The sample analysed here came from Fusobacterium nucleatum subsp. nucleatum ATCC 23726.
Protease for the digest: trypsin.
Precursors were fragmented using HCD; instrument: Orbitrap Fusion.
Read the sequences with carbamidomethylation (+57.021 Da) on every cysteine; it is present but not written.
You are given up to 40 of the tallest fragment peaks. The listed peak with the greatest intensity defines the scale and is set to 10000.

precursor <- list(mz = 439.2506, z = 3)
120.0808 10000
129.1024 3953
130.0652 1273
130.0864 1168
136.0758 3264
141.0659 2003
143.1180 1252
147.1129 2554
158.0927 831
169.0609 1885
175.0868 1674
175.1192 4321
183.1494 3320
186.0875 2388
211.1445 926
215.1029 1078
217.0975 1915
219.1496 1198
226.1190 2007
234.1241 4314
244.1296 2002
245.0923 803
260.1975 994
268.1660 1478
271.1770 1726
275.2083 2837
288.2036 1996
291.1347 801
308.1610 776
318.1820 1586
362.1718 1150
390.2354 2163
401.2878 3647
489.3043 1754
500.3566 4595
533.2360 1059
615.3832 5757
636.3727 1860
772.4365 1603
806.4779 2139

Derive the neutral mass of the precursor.
The m/z less the proton mass (1.00728), all multiplied by 3, is 1314.730 Da.

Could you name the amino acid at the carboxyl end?
K (lysine).

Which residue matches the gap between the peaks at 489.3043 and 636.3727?
With a residue mass of 147.0684, phenylalanine (F) matches the gap of 147.0684.

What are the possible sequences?
ANNPIGIFVDKK, probability 99%

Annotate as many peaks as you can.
{"120.0808": "immonium F", "129.1024": "y1-H2O", "130.0864": "y1-NH3", "147.1129": "y1", "158.0927": "a2", "169.0609": "b2-NH3", "186.0875": "b2", "268.1660": "int PIG", "275.2083": "y2", "318.1820": "int GIF", "362.1718": "int FVD", "390.2354": "y3", "489.3043": "y4", "636.3727": "y5", "806.4779": "y7"}

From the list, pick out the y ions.
y1, y2, y3, y4, y5 and y7.